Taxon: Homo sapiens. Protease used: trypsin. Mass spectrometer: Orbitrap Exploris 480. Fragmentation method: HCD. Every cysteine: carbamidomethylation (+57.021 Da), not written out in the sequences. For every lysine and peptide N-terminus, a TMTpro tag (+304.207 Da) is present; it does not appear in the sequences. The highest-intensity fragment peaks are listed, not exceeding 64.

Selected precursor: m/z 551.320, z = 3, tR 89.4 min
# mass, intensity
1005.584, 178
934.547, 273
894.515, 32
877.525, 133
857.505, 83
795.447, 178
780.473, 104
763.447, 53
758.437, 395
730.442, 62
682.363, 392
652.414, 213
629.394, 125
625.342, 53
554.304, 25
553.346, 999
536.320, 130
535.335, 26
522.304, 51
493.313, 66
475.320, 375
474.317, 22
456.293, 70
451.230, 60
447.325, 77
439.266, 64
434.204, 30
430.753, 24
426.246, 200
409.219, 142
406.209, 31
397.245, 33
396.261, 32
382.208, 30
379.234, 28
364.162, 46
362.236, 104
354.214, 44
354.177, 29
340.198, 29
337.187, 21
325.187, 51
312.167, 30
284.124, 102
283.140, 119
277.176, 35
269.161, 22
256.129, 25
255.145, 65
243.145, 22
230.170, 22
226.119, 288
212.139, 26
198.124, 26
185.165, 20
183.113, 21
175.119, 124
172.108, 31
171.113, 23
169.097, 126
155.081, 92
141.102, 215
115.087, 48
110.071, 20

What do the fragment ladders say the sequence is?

Neutral mass 1650.938 Da (precursor m/z 551.320, 3+).

y series (read from the C-terminus; start 19.018, water plus a proton):
y1 175.119: +156.101 = R
y? 426.246: +251.127 = a stretch of undetermined residues
y? 554.304: +128.058 = Q
y? 625.342: +71.038 = A
y? 682.363: +57.021 = G
y? 795.447: +113.084 = L/I
y? 894.515: +99.068 = V
How far from the last y ion to MH+? 757.43 = a stretch of undetermined residues

b ions: N-terminus first, starting mass one proton (1.007):
b1 362.236: +361.229 = G with the terminal +304.21
b2 475.320: +113.084 = L/I
b4 629.394: +154.074 = a gap (could be G + P, in either order)
b5 758.437: +129.043 = E
b6 857.505: +99.068 = V

That gives GL[154.074 Da]EVLGAQ[251.127 Da]R; these steps do not settle the rest. Mass does not tell L from I, so L stands for either.

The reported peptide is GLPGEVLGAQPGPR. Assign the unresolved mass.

The gap of 154.074 is PG, calculated 154.074.
The gap of 251.127 is PGP, calculated 251.127.
The peptide's calculated mass is 1650.938 Da.

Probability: 99%
Assignments:
y(1)	175.12
y(4)	426.25
y(5)	554.30
y(6)	625.34
y(7)	682.36
y(8)	795.45
y(9)	894.52
b(1)	362.24
b(2)	475.32
b(4)	629.39
b(5)	758.44
b(6)	857.51
y(2)-NH3	255.15
y(3)-NH3	312.17
y(4)-NH3	409.22
a(2)	447.33
a(5)	730.44
int QPG	283.14
int PGE	284.12
int GAQP	354.18